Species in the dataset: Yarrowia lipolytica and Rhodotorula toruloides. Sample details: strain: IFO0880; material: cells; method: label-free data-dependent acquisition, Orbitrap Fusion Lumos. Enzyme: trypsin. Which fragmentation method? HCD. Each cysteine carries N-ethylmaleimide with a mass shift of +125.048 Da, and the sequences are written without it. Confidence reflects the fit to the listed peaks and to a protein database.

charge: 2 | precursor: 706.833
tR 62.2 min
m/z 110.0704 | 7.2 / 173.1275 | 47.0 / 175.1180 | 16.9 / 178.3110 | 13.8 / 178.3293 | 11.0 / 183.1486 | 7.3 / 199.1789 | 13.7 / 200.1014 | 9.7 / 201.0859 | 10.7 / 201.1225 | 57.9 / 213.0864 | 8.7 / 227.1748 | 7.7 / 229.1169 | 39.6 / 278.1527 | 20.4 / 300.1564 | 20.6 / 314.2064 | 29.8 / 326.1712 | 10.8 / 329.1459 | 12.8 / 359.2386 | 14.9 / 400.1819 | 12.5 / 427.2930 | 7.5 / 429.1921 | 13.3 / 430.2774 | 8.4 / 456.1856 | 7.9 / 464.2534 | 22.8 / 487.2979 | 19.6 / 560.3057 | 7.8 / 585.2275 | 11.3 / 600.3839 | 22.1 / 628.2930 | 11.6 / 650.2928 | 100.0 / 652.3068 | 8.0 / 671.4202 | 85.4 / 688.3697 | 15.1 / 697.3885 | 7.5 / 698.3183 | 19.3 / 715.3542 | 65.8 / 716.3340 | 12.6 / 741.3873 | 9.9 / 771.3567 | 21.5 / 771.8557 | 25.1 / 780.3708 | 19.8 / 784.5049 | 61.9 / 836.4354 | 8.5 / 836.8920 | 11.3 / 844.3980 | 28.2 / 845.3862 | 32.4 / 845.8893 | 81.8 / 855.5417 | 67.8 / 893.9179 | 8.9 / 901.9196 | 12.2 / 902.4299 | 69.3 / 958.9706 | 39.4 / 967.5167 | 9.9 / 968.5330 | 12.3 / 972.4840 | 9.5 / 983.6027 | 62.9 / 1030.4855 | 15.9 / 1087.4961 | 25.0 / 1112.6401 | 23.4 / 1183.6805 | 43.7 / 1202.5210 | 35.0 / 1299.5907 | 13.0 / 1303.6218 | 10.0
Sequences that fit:
- LPDGWEPQWER (confidence 99%)
PTMs: none | Chemical formula: C65H89N17O19 | Cleavages seen: 7 of 10 | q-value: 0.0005 | Neutral mass: 1411.651 Da | Stretches of unproven order: P7-E10
Annotation:
m/z 110.0704 | 7.2 "?" / 173.1275 | 47.0 "?" / 175.1180 | 16.9 "y(1)" / 178.3110 | 13.8 "?" / 178.3293 | 11.0 "?" / 183.1486 | 7.3 "a(2)" / 199.1789 | 13.7 "?" / 200.1014 | 9.7 "?" / 201.0859 | 10.7 "?" / 201.1225 | 57.9 "?" / 213.0864 | 8.7 "?" / 227.1748 | 7.7 "?" / 229.1169 | 39.6 "?" / 278.1527 | 20.4 "?" / 300.1564 | 20.6 "?" / 314.2064 | 29.8 "?" / 326.1712 | 10.8 "b(3)" / 329.1459 | 12.8 "?" / 359.2386 | 14.9 "?" / 400.1819 | 12.5 "?" / 427.2930 | 7.5 "?" / 429.1921 | 13.3 "?" / 430.2774 | 8.4 "?" / 456.1856 | 7.9 "internal-PDGW" / 464.2534 | 22.8 "?" / 487.2979 | 19.6 "?" / 560.3057 | 7.8 "?" / 585.2275 | 11.3 "internal-PDGWE" / 600.3839 | 22.1 "?" / 628.2930 | 11.6 "?" / 650.2928 | 100.0 "y(10)++" / 652.3068 | 8.0 "?" / 671.4202 | 85.4 "?" / 688.3697 | 15.1 "?" / 697.3885 | 7.5 "?" / 698.3183 | 19.3 "b(6)" / 715.3542 | 65.8 "y(5)" / 716.3340 | 12.6 "?" / 741.3873 | 9.9 "?" / 771.3567 | 21.5 "?" / 771.8557 | 25.1 "?" / 780.3708 | 19.8 "?" / 784.5049 | 61.9 "?" / 836.4354 | 8.5 "?" / 836.8920 | 11.3 "?" / 844.3980 | 28.2 "y(6)" / 845.3862 | 32.4 "?" / 845.8893 | 81.8 "?" / 855.5417 | 67.8 "?" / 893.9179 | 8.9 "?" / 901.9196 | 12.2 "?" / 902.4299 | 69.3 "?" / 958.9706 | 39.4 "?" / 967.5167 | 9.9 "?" / 968.5330 | 12.3 "?" / 972.4840 | 9.5 "?" / 983.6027 | 62.9 "?" / 1030.4855 | 15.9 "y(7)" / 1087.4961 | 25.0 "y(8)" / 1112.6401 | 23.4 "?" / 1183.6805 | 43.7 "?" / 1202.5210 | 35.0 "y(9)" / 1299.5907 | 13.0 "y(10)" / 1303.6218 | 10.0 "?"